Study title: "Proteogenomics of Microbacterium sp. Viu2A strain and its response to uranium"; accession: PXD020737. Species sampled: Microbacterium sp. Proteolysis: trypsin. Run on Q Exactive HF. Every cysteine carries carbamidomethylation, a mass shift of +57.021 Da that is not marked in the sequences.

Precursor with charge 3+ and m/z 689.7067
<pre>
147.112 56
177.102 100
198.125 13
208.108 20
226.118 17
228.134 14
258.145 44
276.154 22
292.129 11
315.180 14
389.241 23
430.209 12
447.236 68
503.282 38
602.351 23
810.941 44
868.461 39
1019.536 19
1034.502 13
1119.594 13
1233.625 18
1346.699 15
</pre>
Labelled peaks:
* 147.112 = y1
* 276.154 = y2
* 389.241 = y3
* 503.282 = y4
* 602.351 = y5
* 810.941 = y13^2
* 447.236 = b4
* 258.145 = y2-H2O
* 315.180 = b3-H2O
* 430.209 = b4-NH3
* 177.102 = a2
* 228.134 = int(QV)
* 292.129 = int(YQ)
Likeliest peptide: GFKNPFRVEYQVVNLEK
Probability correct: 90%
Modified residues: none
Elemental formula: C96H147N25O26
Theoretical neutral mass: 2066.0949 Da
Precursor mass error: +1.6 ppm
Share of listed intensity explained: 74%
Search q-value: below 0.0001
Precursor neutral mass: 2066.098 Da
Residues the ladder does not order: G1-N4, P5-V12